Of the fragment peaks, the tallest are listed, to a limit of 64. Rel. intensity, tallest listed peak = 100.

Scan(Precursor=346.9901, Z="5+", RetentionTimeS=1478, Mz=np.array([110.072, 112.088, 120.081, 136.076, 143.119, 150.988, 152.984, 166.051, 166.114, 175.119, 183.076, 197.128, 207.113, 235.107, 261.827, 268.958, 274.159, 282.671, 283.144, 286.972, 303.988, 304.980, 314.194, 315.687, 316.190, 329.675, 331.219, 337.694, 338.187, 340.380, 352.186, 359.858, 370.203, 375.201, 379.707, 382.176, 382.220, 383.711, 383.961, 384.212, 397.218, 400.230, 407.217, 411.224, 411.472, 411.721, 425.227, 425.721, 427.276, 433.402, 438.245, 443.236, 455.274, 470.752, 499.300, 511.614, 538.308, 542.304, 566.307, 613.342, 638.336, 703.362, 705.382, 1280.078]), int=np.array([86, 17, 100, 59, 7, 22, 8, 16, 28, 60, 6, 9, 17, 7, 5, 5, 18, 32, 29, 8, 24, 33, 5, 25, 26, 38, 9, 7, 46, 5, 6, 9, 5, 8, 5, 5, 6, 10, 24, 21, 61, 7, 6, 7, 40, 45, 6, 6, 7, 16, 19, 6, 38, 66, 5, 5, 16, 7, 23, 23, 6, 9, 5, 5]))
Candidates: {"AQLRGQHFYAVERR": 0.90}
Molecular formula: C76H119N27O20; Calculated mass: 1729.9125 Da; Mass error: +1.0 ppm; Intensity explained: 49%; From protein: Thyroid receptor-interacting protein 6 (TRIP6, Q15654); Residues: 312-325; Protein's organism: Homo sapiens; Measured neutral mass: 1729.914 Da; Order taken from the database: A1-Q6, A10-E12
Peak annotations: [(120.081, "imm F"), (110.072, "imm H"), (470.752, "y7++"), (397.218, "y6++"), (175.119, "y1+"), (136.076, "imm Y"), (455.274, "int(QLRG)"), (166.114, "y2++"), (315.687, "y5++"), (613.342, "y5-NH3+"), (207.113, "int(YA-CO)"), (112.088, "imm R-NH3"), (331.219, "y2+"), (359.858, "y8+++"), (542.304, "y4-NH3+"), (235.107, "int(YA)"), (183.076, "b2-NH3+"), (443.236, "y3-NH3+"), (382.176, "int(FYA)"), (314.194, "y2-NH3+")]

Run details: The origin of the sample is Homo sapiens. Proteins were subjected to digestion with trypsin. Fragmentation was carried out by HCD.